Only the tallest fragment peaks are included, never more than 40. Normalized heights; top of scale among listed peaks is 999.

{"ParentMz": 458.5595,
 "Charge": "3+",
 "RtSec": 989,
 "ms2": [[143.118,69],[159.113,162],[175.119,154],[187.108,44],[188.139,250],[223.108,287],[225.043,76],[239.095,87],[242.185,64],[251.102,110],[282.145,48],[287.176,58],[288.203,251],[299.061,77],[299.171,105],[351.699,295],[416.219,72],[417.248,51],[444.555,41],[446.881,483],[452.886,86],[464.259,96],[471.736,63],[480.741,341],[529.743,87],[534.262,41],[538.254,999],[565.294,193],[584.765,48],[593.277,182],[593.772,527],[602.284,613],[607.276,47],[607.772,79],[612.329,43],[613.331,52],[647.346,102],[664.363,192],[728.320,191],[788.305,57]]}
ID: (ac)-KQDEEERELR [firm, 99%]
Calculated mass: 1372.6583 Da
Error: -1.2 ppm
Protein match: RNA polymerase-associated protein CTR9 homolog (CTR9, Q6PD62)
Protein positions: 833-842
Observed mass: 1372.657 Da
Residues whose order the peaks leave open: none
Fragment assignments: 143.118 is a1, 175.119 is y1, 282.145 is b2-NH3, 287.176 is y4++, 288.203 is y2, 299.171 is b2, 351.699 is y5++, 416.219 is y6++, 417.248 is y3, 452.886 is parent-NH3+++, 471.736 is y7-H2O++, 480.741 is y7++, 529.743 is y8-NH3++, 538.254 is y8++, 593.277 is y9-H2O++, 593.772 is y9-NH3++, 602.284 is y9++

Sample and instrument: The sample was prepared from Homo sapiens. Experimental condition: run type: fraction series; strain: Jurkat; material: cell lysate; extract: ubiquitinated peptides (COFRADIC enrichment); method: Q Exactive. Peptides were generated by digestion with trypsin. Fragmentation type: HCD.